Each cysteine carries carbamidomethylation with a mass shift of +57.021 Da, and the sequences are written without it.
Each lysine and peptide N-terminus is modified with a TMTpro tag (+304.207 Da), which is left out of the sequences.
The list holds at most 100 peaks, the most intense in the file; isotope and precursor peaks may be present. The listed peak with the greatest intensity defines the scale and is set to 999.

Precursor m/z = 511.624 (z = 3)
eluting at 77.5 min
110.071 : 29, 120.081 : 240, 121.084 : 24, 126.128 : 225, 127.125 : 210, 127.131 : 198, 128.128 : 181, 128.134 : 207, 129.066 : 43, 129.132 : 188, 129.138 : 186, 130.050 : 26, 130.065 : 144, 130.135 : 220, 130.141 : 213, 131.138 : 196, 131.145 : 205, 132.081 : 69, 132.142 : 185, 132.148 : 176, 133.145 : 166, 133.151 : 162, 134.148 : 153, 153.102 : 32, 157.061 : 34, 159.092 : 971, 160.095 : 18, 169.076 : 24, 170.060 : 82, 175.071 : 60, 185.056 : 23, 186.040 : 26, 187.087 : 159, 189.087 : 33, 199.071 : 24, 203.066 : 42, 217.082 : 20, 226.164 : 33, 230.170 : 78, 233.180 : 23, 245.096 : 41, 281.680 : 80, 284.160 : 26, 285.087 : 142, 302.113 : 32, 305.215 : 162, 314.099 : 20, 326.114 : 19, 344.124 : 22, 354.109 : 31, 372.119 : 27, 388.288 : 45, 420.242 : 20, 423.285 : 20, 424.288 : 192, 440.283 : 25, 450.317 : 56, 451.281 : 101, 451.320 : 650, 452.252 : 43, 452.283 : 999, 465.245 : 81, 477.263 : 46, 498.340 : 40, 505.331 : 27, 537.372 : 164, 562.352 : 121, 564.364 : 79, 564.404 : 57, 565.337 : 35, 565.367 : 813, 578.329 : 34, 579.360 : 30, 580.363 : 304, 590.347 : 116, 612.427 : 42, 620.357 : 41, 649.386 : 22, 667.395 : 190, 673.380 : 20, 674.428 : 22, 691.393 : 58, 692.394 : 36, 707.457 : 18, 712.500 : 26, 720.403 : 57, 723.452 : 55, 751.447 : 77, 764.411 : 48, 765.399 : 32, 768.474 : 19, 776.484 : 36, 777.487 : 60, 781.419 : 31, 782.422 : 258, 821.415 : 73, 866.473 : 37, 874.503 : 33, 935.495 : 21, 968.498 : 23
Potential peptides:
1. FIWN(+0.98)SEK (confident)
Modifications: deamidation on N4
Protein match: Sodium/potassium-transporting ATPase subunit beta-1 (Atp1b1, P07340)
Observed mass: 1531.850 Da
Order taken from the database: none
Ions assigned:
451.320: y1
226.164: y1^2+
580.363: y2
667.395: y3
782.422: y4
968.498: y5
452.283: b1
565.367: b2
751.447: b3
866.473: b4
562.352: y2-H2O
281.680: y2-H2O^2+
649.386: y3-H2O
764.411: y4-H2O
765.399: y4-NH3
935.495: b5-H2O
424.288: a1
537.372: a2
723.452: a3
175.071: internal-N(+0.98)S-CO
185.056: internal-N(+0.98)S-H2O
189.087: internal-SE-CO
199.071: internal-SE-H2O
203.066: internal-N(+0.98)S
217.082: internal-SE
302.113: internal-WN(+0.98)
120.081: imm. F
159.092: imm. W
305.215: tag ion
126.128: reporter ion
127.125: reporter ion
127.131: reporter ion
128.128: reporter ion
128.134: reporter ion
129.132: reporter ion
129.138: reporter ion
130.135: reporter ion
130.141: reporter ion
131.138: reporter ion
131.145: reporter ion
132.142: reporter ion
132.148: reporter ion
133.145: reporter ion
133.151: reporter ion
134.148: reporter ion
121.084: imm. F M+1
160.095: imm. W M+1

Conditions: Origin (species): Rattus norvegicus. Experimental condition: material: hippocampus; time: young adult (8 weeks old at start); tmt mix: ethanol gavage and water gavage rats; fraction: 11. Digestion of the proteins employed trypsin. Source instrument: Q Exactive HF.